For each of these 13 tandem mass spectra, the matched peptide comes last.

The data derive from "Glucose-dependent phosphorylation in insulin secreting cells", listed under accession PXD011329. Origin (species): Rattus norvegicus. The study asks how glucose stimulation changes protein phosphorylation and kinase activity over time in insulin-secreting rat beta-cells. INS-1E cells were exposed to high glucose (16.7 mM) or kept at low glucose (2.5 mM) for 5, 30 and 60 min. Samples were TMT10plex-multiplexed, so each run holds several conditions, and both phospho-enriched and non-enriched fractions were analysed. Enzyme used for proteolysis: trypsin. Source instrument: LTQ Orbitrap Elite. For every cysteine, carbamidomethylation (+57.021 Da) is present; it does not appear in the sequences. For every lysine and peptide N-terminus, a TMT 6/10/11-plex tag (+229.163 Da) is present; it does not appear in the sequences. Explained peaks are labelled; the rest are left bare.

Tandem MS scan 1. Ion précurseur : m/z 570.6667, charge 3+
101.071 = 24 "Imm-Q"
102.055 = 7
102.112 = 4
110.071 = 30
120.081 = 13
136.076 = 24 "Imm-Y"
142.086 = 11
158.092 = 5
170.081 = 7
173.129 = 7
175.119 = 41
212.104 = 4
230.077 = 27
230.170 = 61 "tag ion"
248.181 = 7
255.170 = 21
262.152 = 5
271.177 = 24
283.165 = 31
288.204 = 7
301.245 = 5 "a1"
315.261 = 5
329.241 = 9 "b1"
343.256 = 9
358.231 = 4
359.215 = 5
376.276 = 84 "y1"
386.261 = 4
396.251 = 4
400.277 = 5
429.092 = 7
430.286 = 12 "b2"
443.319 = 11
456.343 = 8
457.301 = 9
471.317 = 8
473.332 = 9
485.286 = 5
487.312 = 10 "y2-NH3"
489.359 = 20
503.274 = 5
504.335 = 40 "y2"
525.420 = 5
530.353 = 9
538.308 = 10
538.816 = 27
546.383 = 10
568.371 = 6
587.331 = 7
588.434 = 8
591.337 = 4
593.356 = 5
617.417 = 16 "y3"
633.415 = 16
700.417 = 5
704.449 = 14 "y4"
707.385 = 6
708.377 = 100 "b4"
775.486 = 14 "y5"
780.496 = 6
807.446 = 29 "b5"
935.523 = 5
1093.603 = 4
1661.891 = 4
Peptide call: VTYDVQASLQK - very high

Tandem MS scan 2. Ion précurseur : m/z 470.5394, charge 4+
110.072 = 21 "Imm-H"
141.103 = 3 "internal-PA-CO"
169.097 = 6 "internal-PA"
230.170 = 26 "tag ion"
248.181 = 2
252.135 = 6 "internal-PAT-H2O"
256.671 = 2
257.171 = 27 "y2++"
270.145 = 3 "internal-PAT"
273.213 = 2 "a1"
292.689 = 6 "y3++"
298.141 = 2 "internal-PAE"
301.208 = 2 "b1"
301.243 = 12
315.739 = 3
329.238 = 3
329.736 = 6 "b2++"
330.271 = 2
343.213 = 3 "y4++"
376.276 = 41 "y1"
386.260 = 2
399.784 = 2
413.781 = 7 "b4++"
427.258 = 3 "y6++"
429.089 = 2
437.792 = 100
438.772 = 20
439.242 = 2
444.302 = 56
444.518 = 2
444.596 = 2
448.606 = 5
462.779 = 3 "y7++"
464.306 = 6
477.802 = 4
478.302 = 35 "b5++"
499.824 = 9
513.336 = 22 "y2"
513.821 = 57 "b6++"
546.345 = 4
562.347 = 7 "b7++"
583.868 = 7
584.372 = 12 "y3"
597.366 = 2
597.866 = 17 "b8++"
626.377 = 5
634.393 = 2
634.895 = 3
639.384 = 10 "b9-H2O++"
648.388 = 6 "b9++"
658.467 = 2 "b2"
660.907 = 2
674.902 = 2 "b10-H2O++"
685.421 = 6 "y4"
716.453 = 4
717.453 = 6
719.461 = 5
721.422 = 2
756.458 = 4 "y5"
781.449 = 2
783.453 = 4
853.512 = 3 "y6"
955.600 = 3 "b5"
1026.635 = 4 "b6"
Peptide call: AKPAEAPATAHK - very high

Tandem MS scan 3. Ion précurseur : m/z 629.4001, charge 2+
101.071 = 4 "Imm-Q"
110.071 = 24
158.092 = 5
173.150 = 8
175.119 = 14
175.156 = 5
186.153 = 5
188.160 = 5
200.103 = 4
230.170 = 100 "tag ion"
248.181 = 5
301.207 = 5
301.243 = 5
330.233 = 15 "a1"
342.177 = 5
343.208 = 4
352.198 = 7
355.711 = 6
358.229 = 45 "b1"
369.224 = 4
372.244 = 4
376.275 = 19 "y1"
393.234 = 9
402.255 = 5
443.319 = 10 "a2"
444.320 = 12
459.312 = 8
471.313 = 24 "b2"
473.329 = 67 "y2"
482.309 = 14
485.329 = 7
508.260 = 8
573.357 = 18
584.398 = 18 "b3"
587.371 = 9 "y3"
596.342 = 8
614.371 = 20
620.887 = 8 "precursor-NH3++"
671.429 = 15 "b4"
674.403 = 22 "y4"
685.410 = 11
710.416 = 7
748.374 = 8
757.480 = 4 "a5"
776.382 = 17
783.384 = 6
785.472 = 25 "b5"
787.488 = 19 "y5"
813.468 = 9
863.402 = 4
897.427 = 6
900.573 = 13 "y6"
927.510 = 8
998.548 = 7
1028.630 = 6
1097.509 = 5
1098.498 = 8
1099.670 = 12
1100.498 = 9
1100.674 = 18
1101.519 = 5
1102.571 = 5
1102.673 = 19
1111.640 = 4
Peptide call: QILSNPK - high; QLLSNPK - very low

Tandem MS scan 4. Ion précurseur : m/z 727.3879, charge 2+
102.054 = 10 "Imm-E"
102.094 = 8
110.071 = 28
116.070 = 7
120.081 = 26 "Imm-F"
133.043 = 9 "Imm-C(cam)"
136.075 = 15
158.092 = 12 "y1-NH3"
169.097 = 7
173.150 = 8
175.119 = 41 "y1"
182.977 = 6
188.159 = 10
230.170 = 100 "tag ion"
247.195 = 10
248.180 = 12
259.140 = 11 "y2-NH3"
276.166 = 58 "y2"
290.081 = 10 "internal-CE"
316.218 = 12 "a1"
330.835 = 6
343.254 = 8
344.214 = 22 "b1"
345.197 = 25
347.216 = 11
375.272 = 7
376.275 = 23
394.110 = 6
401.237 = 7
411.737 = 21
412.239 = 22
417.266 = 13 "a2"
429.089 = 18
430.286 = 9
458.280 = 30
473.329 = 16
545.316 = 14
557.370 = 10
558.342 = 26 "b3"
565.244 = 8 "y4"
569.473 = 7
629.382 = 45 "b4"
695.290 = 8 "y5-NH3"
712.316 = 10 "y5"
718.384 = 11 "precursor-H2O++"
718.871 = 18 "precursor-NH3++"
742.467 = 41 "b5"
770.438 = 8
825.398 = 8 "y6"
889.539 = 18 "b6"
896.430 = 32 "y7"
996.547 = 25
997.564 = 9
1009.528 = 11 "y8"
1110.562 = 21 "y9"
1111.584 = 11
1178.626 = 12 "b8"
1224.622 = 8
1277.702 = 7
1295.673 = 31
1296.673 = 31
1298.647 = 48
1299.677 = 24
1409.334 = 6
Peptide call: NTIAIFCETR - very high

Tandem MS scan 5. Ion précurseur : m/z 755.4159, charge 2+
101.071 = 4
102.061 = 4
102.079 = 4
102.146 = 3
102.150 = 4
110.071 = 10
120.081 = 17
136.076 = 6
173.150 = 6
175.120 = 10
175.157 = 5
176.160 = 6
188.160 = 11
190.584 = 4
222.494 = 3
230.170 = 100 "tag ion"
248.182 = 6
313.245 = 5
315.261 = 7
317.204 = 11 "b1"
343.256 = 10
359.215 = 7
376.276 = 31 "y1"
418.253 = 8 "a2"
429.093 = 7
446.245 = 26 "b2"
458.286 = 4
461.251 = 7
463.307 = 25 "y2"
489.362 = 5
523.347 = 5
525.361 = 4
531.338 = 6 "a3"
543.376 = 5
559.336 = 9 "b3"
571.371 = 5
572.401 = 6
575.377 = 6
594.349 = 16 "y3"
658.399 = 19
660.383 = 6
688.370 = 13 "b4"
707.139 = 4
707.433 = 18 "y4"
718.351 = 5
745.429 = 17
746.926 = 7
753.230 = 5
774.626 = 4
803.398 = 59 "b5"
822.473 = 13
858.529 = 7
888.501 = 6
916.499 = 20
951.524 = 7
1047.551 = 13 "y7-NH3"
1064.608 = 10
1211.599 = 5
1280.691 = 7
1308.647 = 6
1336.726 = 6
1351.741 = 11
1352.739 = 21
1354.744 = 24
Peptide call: SELEDIMSK - very high

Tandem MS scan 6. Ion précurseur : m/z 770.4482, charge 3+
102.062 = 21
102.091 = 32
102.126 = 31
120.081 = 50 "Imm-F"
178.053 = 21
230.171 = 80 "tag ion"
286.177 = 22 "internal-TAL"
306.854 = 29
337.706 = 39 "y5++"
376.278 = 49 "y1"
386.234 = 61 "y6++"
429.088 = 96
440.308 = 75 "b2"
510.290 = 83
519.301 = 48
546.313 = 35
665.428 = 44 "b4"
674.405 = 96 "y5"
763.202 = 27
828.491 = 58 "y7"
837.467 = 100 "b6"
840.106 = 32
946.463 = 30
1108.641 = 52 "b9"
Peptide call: PLPQGDVTALFLGPPGSGK - high

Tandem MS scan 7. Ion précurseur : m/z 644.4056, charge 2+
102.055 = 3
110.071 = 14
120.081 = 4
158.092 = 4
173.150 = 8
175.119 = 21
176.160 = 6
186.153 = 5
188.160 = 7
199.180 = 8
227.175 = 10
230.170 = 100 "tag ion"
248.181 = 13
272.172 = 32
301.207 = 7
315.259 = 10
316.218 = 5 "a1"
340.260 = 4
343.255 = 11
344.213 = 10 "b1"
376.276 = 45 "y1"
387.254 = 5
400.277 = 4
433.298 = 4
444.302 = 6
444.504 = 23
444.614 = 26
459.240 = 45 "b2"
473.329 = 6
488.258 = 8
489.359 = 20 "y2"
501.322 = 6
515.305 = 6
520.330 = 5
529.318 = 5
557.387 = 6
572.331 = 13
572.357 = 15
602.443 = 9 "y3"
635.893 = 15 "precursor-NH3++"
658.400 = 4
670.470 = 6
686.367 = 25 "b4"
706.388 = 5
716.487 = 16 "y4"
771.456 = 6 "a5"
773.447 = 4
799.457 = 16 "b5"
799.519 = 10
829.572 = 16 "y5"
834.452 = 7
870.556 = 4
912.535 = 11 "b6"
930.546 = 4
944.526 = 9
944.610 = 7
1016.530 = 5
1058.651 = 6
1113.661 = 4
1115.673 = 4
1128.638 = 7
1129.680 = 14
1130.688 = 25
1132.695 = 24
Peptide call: NDINLLK - very high

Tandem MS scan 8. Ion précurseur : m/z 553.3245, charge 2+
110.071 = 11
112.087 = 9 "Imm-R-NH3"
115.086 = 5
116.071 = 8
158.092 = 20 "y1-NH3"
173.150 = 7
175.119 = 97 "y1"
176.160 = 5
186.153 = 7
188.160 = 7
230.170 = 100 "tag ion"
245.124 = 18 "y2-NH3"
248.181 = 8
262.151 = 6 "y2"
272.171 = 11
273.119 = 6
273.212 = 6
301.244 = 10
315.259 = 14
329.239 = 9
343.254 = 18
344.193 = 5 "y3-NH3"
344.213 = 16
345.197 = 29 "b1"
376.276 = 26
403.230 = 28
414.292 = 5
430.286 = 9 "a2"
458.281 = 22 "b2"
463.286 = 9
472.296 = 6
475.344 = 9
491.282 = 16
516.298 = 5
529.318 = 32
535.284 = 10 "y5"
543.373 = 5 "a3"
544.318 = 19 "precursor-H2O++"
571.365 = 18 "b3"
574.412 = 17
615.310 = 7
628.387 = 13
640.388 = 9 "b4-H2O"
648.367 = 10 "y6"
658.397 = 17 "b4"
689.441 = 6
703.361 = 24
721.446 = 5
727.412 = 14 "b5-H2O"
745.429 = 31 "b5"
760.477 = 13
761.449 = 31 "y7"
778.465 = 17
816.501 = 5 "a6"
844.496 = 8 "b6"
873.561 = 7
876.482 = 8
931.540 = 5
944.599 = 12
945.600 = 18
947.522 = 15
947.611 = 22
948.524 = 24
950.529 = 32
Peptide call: DLLSSVSR - very high

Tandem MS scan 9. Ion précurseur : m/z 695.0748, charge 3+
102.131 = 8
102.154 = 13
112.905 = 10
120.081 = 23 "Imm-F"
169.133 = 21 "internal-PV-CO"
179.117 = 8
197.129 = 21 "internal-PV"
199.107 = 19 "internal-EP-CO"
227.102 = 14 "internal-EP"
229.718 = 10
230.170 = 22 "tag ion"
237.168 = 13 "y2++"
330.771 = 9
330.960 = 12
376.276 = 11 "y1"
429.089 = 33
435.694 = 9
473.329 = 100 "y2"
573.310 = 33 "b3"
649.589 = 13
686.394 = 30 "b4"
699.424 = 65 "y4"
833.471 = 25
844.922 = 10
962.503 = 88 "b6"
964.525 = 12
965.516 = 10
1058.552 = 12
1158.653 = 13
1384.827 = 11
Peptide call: LDDIFEPVLIPEPK - very high

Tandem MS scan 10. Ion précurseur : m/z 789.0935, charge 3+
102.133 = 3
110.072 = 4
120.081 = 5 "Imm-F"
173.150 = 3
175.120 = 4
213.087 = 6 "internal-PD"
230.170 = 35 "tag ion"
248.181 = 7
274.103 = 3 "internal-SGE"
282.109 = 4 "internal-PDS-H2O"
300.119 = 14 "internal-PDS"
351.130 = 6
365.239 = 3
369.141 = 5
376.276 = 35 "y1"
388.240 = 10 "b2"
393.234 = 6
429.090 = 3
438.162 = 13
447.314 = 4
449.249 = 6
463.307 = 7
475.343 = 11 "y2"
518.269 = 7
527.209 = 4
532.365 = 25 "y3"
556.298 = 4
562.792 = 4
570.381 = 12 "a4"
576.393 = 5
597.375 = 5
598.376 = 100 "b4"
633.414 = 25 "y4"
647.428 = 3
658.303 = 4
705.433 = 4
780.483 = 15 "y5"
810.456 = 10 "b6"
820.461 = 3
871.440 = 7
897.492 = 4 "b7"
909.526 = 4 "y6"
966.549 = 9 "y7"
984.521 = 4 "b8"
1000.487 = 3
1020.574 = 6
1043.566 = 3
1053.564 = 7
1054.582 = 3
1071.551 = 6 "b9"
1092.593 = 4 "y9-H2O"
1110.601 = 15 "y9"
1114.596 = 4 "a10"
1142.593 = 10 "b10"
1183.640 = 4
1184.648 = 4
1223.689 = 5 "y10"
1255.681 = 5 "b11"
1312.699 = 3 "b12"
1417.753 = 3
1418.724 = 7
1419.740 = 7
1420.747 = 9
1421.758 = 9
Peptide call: GTPIPDSSSALGSGEFTGVK - very high

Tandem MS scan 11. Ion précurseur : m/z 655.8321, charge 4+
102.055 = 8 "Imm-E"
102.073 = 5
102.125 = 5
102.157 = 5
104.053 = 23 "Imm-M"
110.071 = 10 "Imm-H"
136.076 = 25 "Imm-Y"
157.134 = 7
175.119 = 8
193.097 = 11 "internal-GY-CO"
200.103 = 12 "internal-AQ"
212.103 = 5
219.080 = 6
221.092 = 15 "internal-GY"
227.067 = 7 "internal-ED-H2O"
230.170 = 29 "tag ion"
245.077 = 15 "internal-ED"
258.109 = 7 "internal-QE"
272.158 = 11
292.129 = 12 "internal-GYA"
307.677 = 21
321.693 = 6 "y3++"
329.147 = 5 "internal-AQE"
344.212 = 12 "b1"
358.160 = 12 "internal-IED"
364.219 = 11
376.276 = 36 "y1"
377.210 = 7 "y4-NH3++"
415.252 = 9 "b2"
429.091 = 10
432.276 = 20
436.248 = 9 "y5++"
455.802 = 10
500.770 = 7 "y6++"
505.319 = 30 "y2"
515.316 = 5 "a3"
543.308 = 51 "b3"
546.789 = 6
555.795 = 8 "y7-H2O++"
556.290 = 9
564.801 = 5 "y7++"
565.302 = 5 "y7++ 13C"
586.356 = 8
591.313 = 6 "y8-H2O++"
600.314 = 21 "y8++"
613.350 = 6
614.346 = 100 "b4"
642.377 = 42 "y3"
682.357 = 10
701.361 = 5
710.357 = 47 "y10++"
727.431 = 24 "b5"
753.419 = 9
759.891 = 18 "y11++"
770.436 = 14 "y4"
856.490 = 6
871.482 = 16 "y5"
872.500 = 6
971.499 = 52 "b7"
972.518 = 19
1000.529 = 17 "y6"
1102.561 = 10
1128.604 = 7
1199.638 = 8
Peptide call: NAQAIEDMVGYAQETQHEK - very high

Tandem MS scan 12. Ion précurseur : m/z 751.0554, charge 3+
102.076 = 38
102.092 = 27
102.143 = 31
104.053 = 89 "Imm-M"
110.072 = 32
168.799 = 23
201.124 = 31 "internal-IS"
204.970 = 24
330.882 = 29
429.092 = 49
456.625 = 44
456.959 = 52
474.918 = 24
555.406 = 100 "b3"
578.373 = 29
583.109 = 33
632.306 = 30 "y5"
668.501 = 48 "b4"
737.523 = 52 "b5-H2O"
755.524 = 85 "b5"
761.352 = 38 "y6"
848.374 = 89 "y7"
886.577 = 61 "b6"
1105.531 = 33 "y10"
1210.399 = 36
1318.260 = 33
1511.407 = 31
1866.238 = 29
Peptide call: LIVISMMESGLSEEEAQR - high

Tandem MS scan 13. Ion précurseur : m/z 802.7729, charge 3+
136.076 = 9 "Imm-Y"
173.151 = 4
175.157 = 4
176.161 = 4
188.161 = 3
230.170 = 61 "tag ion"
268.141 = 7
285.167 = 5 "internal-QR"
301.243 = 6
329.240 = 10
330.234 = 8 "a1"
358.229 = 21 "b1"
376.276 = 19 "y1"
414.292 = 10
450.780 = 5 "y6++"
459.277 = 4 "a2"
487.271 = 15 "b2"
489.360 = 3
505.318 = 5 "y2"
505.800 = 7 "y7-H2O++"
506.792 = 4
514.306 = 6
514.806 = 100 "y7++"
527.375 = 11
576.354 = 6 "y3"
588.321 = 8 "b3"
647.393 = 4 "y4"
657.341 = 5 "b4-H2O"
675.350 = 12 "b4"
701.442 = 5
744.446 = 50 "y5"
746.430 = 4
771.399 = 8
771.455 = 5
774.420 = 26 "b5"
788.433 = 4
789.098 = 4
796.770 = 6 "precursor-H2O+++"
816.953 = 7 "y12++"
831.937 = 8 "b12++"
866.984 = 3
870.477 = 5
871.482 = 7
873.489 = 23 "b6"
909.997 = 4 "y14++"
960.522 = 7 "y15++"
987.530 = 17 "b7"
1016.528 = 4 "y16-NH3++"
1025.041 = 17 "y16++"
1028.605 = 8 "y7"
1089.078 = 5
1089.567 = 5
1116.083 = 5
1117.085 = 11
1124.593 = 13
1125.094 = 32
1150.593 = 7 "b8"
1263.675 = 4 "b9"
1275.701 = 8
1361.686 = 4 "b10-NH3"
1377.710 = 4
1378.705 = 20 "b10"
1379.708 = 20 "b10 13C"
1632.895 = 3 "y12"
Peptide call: QETSVVNYIDQRPAAEK - very high